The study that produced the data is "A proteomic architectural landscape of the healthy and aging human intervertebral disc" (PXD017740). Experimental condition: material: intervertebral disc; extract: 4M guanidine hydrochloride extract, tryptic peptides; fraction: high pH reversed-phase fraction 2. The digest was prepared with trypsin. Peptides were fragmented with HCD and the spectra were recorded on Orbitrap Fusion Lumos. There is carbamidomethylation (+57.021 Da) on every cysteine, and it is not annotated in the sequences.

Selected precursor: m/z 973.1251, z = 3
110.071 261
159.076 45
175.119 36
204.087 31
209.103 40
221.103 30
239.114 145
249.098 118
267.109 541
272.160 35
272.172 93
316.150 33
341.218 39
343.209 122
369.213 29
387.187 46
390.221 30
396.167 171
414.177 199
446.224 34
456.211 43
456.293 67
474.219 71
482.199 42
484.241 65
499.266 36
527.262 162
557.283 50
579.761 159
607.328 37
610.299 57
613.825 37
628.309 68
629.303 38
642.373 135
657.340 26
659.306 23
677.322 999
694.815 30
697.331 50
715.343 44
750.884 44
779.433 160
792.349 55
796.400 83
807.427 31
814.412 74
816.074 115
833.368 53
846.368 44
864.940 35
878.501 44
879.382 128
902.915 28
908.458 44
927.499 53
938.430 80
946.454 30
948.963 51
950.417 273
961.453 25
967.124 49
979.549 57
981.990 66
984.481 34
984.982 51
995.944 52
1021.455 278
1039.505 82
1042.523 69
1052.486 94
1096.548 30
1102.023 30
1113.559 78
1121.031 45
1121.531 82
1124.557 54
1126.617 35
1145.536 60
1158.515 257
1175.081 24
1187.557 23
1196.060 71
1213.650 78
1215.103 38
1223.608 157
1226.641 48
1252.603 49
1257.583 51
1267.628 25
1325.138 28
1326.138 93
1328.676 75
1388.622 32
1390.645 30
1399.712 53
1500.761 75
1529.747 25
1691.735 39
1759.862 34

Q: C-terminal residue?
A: That is arginine (R).

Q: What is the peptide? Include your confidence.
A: {"HEFLTSVLDALSTDMVHAASDPSSSSGR": "firm, 99%"}

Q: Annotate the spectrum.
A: {"y1+": 175.119, "y7+": 677.322, "y8+": 792.349, "y9+": 879.382, "y10+": 950.417, "y11+": 1021.455, "y12+": 1158.515, "y12++": 579.761, "y13+": 1257.583, "y14+": 1388.622, "y14++": 694.815, "y17+": 1691.735, "y17++": 846.368, "y18++": 902.915, "y19++": 938.430, "y20++": 995.944, "y21++": 1052.486, "y22++": 1102.023, "y23++": 1145.536, "y24++": 1196.060, "y25++": 1252.603, "y26++": 1326.138, "y27++": 1390.645, "b2+": 267.109, "b3+": 414.177, "b4+": 527.262, "b5+": 628.309, "b6+": 715.343, "b7+": 814.412, "b8+": 927.499, "b9+": 1042.523, "b10+": 1113.559, "b10++": 557.283, "b11+": 1226.641, "b11++": 613.825, "b12++": 657.340, "b14+": 1529.747, "b16+": 1759.862, "b17++": 948.963, "b18++": 984.481, "b21++": 1121.031, "y7-H2O+": 659.306, "y24-NH3++": 1187.557, "b2-H2O+": 249.098, "b3-H2O+": 396.167, "b5-H2O+": 610.299, "b6-H2O+": 697.331, "b7-H2O+": 796.400, "a2+": 239.114, "a4+": 499.266, "precursor-H2O+++": 967.124, "int. AS": 159.076, "int. HA": 209.103, "int. ALS": 272.160, "int. DALS": 387.187, "imm H": 110.071, "b18++ M+1": 984.982, "b21++ M+1": 1121.531}

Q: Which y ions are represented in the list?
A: y1, y7, y8, y9, y10, y11, y12, y13, y14, y17, y18, y19, y20, y21, y22, y23, y24, y25, y26 and y27.

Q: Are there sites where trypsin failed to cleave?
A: No.